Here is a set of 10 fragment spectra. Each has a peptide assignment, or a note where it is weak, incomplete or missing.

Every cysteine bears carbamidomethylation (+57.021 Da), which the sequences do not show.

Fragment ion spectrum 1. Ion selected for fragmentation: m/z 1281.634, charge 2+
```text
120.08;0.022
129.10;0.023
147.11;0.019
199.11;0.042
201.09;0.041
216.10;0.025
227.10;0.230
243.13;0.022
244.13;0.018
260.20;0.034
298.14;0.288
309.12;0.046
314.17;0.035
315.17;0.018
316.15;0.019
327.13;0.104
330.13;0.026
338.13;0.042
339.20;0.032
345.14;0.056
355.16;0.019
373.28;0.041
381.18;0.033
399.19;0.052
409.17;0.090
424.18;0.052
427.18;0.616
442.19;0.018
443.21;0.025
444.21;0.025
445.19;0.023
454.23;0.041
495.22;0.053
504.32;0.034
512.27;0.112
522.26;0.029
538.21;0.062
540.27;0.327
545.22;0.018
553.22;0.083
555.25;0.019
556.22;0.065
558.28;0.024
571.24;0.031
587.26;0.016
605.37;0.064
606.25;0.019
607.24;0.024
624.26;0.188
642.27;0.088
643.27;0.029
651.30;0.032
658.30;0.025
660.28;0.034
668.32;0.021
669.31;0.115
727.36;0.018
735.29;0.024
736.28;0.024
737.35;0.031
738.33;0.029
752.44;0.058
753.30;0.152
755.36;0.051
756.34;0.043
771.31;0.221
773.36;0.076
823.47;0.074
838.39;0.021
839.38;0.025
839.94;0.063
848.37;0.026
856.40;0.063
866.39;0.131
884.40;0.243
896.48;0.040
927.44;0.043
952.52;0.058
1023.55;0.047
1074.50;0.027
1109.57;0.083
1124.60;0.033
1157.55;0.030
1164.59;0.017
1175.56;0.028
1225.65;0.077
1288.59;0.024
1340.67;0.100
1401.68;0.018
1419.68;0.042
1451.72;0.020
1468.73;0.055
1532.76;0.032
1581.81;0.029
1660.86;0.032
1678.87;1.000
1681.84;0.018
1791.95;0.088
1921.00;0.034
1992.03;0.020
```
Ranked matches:
* ESQPEAEIPLQDTTAEAFTMLLK (0.99)
Matched intensity: 76%; Bonds covered: 20 of 22; Organism: Homo sapiens
Peak annotations: immonium F (120.08); y1-H2O (129.10); y1 (147.11); PE-CO internal (199.11); EA internal (201.09); SQ internal (216.10); PE internal (227.10); EI internal (243.13); y2 (260.20); PEA internal (298.14); AEI internal (314.17); b3-H2O (327.13); EAE internal (330.13); PLQ internal (339.20); b3 (345.14); QPE internal (355.16); y3 (373.28); b4-H2O (424.18); PEAE internal (427.18); b4 (442.19); EAEI internal (443.21); PLQD internal (454.23); y4 (504.32); PEAEI internal (540.27); b5-H2O (553.22); b5 (571.24); y5 (605.37); b6-H2O (624.26); b6 (642.27); y6 (752.44); b7-H2O (753.30); b7 (771.31); y7 (823.47); y15++ (839.94); a8 (856.40); b8-H2O (866.39); b8 (884.40); y16++ (896.48); y8 (952.52); y9 (1023.55); y20++ (1109.57); y10 (1124.60); y21-H2O++ (1164.59); y11 (1225.65); y12 (1340.67); y13 (1468.73); y14 (1581.81); y15-H2O (1660.86); y15 (1678.87); y16 (1791.95); y17 (1921.00); y18 (1992.03)

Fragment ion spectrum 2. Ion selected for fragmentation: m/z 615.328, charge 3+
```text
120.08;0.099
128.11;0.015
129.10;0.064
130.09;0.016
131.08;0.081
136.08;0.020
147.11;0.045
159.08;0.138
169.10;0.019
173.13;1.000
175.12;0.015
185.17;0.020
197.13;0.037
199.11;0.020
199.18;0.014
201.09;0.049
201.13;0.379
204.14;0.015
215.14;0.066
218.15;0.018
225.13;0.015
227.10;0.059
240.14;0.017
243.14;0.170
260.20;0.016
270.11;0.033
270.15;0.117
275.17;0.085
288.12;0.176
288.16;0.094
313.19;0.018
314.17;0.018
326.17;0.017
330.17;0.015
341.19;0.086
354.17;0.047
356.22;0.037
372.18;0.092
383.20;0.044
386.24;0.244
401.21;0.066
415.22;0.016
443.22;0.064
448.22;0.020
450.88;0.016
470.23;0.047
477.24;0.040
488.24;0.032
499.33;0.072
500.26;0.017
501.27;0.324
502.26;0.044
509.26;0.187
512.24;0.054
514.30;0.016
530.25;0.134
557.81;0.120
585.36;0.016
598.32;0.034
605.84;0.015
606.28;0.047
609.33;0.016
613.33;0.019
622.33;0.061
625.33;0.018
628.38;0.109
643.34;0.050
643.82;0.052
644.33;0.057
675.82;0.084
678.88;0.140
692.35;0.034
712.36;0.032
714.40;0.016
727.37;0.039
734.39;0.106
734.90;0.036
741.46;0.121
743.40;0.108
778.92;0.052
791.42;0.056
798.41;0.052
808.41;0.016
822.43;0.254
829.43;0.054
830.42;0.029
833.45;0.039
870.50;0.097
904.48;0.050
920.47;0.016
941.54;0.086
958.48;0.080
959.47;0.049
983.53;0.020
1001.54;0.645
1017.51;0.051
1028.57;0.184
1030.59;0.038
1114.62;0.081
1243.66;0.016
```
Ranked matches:
* SLSAELEIPAVKESDAGK (0.99)
Matched intensity: 64%; Bonds covered: 14 of 17; Organism: Homo sapiens
Peak annotations: y1-H2O (129.10); y1-NH3 (130.09); SA-CO internal (131.08); y1 (147.11); SA internal (159.08); PA internal (169.10); a2 (173.13); AE internal (201.09); b2 (201.13); y2 (204.14); EL-CO internal (215.14); EL-H2O internal (225.13); EL internal (243.14); SAE-H2O internal (270.11); b3-H2O (270.15); y3 (275.17); SAE internal (288.12); b3 (288.16); AEL internal (314.17); b4-H2O (341.19); ELE-H2O internal (354.17); LEI internal (356.22); ELE internal (372.18); LSAE internal (401.21); AELE internal (443.22); b5-H2O (470.23); y5 (477.24); b5 (488.24); y10++ (501.27); y11++ (557.81); y6 (606.28); p-H2O+++ (609.33); y12-H2O++ (613.33); y12++ (622.33); y13++ (678.88); b7-H2O (712.36); y14++ (743.40); y15++ (778.92); y16++ (822.43); y8 (833.45); y9 (904.48); y10-H2O (983.53); y10 (1001.54); y11 (1114.62); y12 (1243.66)

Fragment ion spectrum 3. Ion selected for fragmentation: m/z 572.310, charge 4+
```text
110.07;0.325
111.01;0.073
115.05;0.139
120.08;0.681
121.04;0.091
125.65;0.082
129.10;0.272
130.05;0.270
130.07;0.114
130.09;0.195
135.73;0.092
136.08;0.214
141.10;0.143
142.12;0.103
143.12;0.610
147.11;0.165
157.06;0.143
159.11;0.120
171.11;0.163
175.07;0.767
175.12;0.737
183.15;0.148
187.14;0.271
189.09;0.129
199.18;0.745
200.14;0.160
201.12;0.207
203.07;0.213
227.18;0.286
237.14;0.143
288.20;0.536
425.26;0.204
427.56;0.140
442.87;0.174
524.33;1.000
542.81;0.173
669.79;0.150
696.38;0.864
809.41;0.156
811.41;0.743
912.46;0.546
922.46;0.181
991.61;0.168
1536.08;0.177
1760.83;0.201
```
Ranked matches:
* DSSQ[Deamidated]VHPLAVLLLTDGDVHIR (0.80)
* DSSQVHPLAVLLLTDGDVHIR with an M+1 precursor (0.10)
Organism: Homo sapiens
Peak annotations for the leading candidate: immonium H (110.07); AV-CO internal (143.12); AV internal (171.11); a2 (175.07); y1 (175.12); LL-CO internal (199.18); b2 (203.07); LL internal (227.18); VH internal (237.14); y2 (288.20); y3 (425.26); y4 (524.33); y6 (696.38); y7 (811.41); y8 (912.46)

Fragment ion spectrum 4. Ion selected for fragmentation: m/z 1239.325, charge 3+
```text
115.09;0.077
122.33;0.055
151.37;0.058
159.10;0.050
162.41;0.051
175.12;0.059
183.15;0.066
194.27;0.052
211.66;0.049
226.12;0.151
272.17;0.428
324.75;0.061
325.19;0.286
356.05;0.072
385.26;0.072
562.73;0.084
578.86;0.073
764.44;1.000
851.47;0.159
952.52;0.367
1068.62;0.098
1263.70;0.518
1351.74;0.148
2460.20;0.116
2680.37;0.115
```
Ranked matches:
* EVTPILAQTQSSGPQTSTTPQVLSPTITSPPNALPR with an M+1 precursor (0.60)
Peak annotations: y1 (175.12); PQ internal (226.12); y2 (272.17); PQV internal (325.19); y3 (385.26); y7 (764.44); y8 (851.47); y9 (952.52); y12 (1263.70)

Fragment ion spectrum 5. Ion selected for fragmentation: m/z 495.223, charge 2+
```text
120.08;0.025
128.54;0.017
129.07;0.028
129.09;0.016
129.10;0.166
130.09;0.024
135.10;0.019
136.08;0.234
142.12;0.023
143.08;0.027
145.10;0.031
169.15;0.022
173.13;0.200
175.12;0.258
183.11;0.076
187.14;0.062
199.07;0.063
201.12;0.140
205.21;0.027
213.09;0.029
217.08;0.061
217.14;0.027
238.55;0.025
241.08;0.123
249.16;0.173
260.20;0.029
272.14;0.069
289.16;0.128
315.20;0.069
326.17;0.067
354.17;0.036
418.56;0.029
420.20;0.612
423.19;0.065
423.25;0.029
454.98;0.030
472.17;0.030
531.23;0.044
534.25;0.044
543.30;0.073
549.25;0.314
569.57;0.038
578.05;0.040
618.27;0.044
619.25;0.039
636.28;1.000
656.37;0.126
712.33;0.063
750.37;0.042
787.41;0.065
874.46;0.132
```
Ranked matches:
* [Gln->pyro-Glu]-QEISEMNR (0.99)
Matched intensity: 65%; Bonds covered: 6 of 7; Organism: Homo sapiens
Peak annotations: IS-CO internal (173.13); y1 (175.12); IS-H2O internal (183.11); SE-H2O internal (199.07); IS internal (201.12); a2 (213.09); SE internal (217.08); b2 (241.08); y2-NH3 (272.14); y2 (289.16); a3 (326.17); b3 (354.17); y3 (420.20); b4-H2O (423.19); y4-H2O (531.23); y4 (549.25); y5-H2O (618.27); y5-NH3 (619.25); y5 (636.28)

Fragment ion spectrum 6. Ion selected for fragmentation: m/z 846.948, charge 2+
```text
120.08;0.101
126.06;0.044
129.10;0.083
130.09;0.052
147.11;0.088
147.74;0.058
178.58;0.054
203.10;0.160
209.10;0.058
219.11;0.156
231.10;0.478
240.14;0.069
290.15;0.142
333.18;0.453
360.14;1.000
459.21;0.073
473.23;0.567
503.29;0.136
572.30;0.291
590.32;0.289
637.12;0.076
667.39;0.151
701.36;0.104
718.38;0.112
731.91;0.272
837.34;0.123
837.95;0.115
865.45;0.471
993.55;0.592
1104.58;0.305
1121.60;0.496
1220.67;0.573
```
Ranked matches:
* TEEIVQKFQSGIGEK (0.99)
Matched intensity: 89%; Bonds covered: 11 of 14; Organism: Homo sapiens
Peak annotations: immonium F (120.08); y1-H2O (129.10); y1-NH3 (130.09); y1 (147.11); a2 (203.10); b2 (231.10); y3 (333.18); b3 (360.14); b4 (473.23); y5 (503.29); b5 (572.30); y6 (590.32); y12++ (667.39); y7-NH3 (701.36); y7 (718.38); y13++ (731.91); p-H2O++ (837.95); y8 (865.45); y9 (993.55); y10-NH3 (1104.58); y10 (1121.60); y11 (1220.67)

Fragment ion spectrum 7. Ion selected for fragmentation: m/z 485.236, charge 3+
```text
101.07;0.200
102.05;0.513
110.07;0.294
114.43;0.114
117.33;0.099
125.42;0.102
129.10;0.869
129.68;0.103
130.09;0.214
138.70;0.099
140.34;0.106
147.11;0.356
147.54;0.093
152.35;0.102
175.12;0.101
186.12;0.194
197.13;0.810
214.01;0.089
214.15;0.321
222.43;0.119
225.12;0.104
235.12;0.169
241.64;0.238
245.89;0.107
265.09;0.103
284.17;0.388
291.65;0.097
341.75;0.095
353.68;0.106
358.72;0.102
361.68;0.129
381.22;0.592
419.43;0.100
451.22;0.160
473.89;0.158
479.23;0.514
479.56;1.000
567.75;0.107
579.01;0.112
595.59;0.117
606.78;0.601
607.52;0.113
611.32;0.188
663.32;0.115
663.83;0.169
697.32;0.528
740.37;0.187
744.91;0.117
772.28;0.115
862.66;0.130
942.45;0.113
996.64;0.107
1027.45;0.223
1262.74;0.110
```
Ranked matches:
* QLGKN[Deamidated]GDEETPHK (0.99)
Matched intensity: 64%; Bonds covered: 8 of 12; Organism: Homo sapiens
Peak annotations: a1 (101.07); immonium E (102.05); immonium H (110.07); y1-H2O (129.10); y1-NH3 (130.09); y1 (147.11); GK internal (186.12); a2 (214.15); b2-NH3 (225.12); PH internal (235.12); y4++ (241.64); y2 (284.17); b6-NH3++ (291.65); y6-H2O++ (361.68); y3 (381.22); p-H2O+++ (479.23); p-NH3+++ (479.56); y11++ (606.78); y5 (611.32); y12++ (663.32); b7-NH3 (697.32); y6 (740.37)

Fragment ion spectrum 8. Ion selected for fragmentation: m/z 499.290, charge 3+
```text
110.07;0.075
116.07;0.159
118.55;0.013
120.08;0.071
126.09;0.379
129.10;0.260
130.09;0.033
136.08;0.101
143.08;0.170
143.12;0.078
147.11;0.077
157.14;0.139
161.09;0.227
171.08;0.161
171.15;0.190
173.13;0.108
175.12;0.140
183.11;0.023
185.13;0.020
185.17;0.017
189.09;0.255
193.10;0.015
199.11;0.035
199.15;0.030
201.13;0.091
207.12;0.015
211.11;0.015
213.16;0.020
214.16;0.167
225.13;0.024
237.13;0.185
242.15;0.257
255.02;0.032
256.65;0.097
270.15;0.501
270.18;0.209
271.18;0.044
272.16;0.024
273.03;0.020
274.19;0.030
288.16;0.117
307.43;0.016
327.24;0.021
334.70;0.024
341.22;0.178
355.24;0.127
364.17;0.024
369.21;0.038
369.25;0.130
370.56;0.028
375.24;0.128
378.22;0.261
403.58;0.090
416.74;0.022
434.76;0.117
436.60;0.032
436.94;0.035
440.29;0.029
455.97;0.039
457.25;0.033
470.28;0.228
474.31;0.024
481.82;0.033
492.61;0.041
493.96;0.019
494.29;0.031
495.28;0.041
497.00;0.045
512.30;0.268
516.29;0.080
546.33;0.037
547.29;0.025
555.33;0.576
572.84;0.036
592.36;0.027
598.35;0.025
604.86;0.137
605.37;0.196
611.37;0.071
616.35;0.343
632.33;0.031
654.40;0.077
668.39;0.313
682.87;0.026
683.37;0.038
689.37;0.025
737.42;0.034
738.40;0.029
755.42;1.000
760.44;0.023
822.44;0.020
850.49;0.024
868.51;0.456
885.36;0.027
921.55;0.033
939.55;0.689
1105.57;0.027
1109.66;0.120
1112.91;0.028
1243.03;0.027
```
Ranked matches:
* STVVK[Acetyl]AISGVHTVR (0.90)
Matched intensity: 78%; Bonds covered: 12 of 13
Peak annotations: immonium H (110.07); immonium K(ac)-NH3 (126.09); immonium K(ac) (143.12); AI-CO internal (157.14); a2 (161.09); b2-H2O (171.08); VV-CO internal (171.15); TV-CO internal (173.13); y1 (175.12); TV-H2O internal (183.11); AI internal (185.13); b2 (189.09); VV internal (199.15); TV internal (201.13); K[Acetyl]A-CO internal (214.16); K[Acetyl]A internal (242.15); y4++ (256.65); b3-H2O (270.15); VK[Acetyl] internal (270.18); AIS internal (272.16); y2 (274.19); b3 (288.16); y6++ (334.70); VK[Acetyl]A internal (341.22); K[Acetyl]AI internal (355.24); b4-H2O (369.21); VVK[Acetyl] internal (369.25); y3 (375.24); y7++ (378.22); y11+++ (403.58); y8++ (434.76); y12+++ (436.60); y12+++ isotope (436.94); VVK[Acetyl]A internal (440.29); y9++ (470.28); y4-H2O (494.29); y4-NH3 (495.28); y4 (512.30); y10-H2O++ (546.33); y10++ (555.33); y11++ (604.86); y11++ isotope (605.37); y5 (611.37); y12++ (654.40); y6 (668.39); y7-H2O (737.42); y7-NH3 (738.40); y7 (755.42); y8 (868.51); y9 (939.55); y10 (1109.66)

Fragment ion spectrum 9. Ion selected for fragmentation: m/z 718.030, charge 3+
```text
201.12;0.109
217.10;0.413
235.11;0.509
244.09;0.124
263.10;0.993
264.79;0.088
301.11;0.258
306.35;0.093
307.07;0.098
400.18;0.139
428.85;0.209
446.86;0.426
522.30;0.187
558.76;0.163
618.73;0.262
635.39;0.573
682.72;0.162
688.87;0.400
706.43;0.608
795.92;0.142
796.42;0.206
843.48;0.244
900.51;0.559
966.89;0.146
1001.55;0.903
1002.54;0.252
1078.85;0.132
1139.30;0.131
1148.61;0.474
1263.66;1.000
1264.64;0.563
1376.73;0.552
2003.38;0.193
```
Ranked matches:
* FDLGQDVIDFTGHALALYR with an M+1 precursor (0.70)
* FDLGQ[Deamidated]DVIDFTGHALALYR (0.20)
Peak annotations for the leading candidate: a2 (235.11); QD internal (244.09); b2 (263.10); GQD internal (301.11); GQDV internal (400.18); y4 (522.30); y5 (635.39); y12++ (688.87); y6 (706.43); y14++ (795.92); y14++ isotope (796.42); y7 (843.48); y8 (900.51); y9 (1001.55); y10 (1148.61); y11 (1263.66); y12 (1376.73)

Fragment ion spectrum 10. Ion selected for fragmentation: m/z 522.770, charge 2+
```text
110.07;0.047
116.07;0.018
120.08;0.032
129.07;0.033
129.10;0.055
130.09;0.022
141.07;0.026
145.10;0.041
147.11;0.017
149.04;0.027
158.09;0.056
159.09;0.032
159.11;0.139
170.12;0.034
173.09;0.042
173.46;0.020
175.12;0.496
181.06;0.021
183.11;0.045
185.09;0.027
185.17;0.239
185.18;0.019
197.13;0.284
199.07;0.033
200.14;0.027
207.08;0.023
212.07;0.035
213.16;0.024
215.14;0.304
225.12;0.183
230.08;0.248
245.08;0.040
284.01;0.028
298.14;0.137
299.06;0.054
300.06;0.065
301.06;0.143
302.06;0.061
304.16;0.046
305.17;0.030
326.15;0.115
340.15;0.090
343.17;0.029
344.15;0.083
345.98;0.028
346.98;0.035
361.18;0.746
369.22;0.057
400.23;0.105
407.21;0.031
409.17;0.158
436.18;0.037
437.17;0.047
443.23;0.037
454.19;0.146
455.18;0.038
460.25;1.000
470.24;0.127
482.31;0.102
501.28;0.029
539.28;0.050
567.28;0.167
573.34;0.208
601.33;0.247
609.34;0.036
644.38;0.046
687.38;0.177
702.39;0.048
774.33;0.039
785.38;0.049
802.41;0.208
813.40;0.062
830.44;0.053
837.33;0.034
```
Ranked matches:
* Q[Deamidated]LDNIVGER (0.99)
Matched intensity: 59%; Bonds covered: 7 of 8; Organism: Homo sapiens
Peak annotations: y1-NH3 (158.09); y1 (175.12); IV-CO internal (185.17); IV internal (213.16); a2 (215.14); b2-H2O (225.12); DN internal (230.08); y2 (304.16); b3-H2O (340.15); y3-NH3 (344.15); y3 (361.18); y4-NH3 (443.23); b4-H2O (454.19); b4-NH3 (455.18); y4 (460.25); b5-H2O (567.28); y5 (573.34); y6 (687.38); y7-NH3 (785.38); y7 (802.41)

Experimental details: Species of origin: Homo sapiens. The enzyme used for digestion was trypsin. Precursor fragmentation: HCD.